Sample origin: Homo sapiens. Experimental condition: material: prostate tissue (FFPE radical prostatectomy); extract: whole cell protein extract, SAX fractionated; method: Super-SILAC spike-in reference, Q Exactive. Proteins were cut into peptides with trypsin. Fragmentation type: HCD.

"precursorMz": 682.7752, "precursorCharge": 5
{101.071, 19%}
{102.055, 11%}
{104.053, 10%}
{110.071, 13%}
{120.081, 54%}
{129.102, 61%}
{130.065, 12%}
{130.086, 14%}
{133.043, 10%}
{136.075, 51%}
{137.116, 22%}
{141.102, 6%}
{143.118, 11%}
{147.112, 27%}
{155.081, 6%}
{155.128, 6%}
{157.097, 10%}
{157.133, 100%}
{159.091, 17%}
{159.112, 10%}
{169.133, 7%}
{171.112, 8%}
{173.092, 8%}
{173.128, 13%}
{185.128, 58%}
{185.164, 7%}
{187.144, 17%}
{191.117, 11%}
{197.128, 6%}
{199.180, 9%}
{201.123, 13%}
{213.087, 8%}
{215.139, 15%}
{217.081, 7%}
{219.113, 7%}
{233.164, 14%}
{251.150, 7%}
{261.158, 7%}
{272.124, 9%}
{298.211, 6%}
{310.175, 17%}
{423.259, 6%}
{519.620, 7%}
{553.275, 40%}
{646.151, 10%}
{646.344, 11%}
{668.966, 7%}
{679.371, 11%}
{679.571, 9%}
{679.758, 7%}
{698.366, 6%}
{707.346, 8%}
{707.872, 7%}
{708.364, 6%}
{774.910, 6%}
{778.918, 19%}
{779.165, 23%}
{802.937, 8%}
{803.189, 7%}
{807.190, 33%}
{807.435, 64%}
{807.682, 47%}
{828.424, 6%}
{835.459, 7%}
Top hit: ALLTLADGRRDESLKVDEHLAKQDAQILYK
Probability: 0.60
Neutral mass: 3408.840 Da
Explained peaks:
{101.071, 19%} "imm. Q"
{102.055, 11%} "imm. E"
{104.053, 10%} "n/a"
{110.071, 13%} "imm. H"
{120.081, 54%} "n/a"
{129.102, 61%} "y1-H2O"
{130.065, 12%} "n/a"
{130.086, 14%} "y1-NH3"
{133.043, 10%} "n/a"
{136.075, 51%} "imm. Y"
{137.116, 22%} "n/a"
{141.102, 6%} "n/a"
{143.118, 11%} "n/a"
{147.112, 27%} "y1"
{155.081, 6%} "n/a"
{155.128, 6%} "n/a"
{157.097, 10%} "n/a"
{157.133, 100%} "a2"
{159.091, 17%} "n/a"
{159.112, 10%} "n/a"
{169.133, 7%} "n/a"
{171.112, 8%} "n/a"
{173.092, 8%} "n/a"
{173.128, 13%} "n/a"
{185.128, 58%} "b2"
{185.164, 7%} "n/a"
{187.144, 17%} "n/a"
{191.117, 11%} "n/a"
{197.128, 6%} "n/a"
{199.180, 9%} "n/a"
{201.123, 13%} "n/a"
{213.087, 8%} "n/a"
{215.139, 15%} "n/a"
{217.081, 7%} "n/a"
{219.113, 7%} "n/a"
{233.164, 14%} "n/a"
{251.150, 7%} "n/a"
{261.158, 7%} "n/a"
{272.124, 9%} "n/a"
{298.211, 6%} "b3"
{310.175, 17%} "y2"
{423.259, 6%} "y3"
{519.620, 7%} "y13+++"
{553.275, 40%} "n/a"
{646.151, 10%} "n/a"
{646.344, 11%} "n/a"
{668.966, 7%} "n/a"
{679.371, 11%} "parent-NH3^5"
{679.571, 9%} "parent-NH3^5 isotope"
{679.758, 7%} "n/a"
{698.366, 6%} "n/a"
{707.346, 8%} "n/a"
{707.872, 7%} "n/a"
{708.364, 6%} "n/a"
{774.910, 6%} "n/a"
{778.918, 19%} "y13++"
{779.165, 23%} "n/a"
{802.937, 8%} "n/a"
{803.189, 7%} "n/a"
{807.190, 33%} "n/a"
{807.435, 64%} "n/a"
{807.682, 47%} "n/a"
{828.424, 6%} "n/a"
{835.459, 7%} "n/a"